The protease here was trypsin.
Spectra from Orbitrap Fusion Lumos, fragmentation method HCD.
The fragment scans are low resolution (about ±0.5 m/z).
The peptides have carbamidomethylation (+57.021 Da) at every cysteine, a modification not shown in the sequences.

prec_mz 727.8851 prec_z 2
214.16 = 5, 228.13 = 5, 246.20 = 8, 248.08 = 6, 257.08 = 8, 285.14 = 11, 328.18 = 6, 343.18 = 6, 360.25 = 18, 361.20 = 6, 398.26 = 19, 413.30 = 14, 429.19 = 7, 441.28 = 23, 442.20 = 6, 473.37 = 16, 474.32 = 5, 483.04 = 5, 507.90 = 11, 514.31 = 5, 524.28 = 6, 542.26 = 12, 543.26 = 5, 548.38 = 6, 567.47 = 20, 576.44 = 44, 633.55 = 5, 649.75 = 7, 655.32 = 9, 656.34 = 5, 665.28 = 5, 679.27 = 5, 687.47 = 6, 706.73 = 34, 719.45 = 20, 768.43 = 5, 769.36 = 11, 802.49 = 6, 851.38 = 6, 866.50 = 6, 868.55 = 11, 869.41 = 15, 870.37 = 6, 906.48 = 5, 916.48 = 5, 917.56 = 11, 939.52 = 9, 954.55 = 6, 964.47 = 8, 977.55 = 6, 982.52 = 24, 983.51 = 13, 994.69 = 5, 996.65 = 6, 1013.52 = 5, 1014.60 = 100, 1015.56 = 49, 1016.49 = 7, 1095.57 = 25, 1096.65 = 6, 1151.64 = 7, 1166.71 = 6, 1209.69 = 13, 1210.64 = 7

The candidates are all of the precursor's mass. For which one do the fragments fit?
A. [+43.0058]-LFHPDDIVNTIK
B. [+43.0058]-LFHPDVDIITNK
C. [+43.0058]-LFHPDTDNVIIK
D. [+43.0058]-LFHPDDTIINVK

It's D: [+43.0058]-LFHPDDTIINVK.

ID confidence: 0.85
Assigned peaks: 1014.60 = y9; 1015.56 = y9 M+1; 576.44 = y10^2; 1095.57 = b9; 982.52 = b8; 441.28 = b3; 567.47 = y10-18^2; 360.25 = y3; 473.37 = y4; 869.41 = b7; 413.30 = a3; 1209.69 = b10; 983.51 = b8 M+1; 507.90 = y9^2; 917.56 = y8; 246.20 = y2; 964.47 = b8-18; 1210.64 = b10 M+1; 1151.64 = y10; 1096.65 = b9 M+1; 343.18 = y3-17; 361.20 = y3 M+1; 954.55 = a8; 802.49 = y7; 870.37 = b7 M+1; 851.38 = b7-18; 442.20 = b3 M+1; 687.47 = y6; 996.65 = y9-18; 768.43 = b6; 228.13 = y2-18; 474.32 = y4 M+1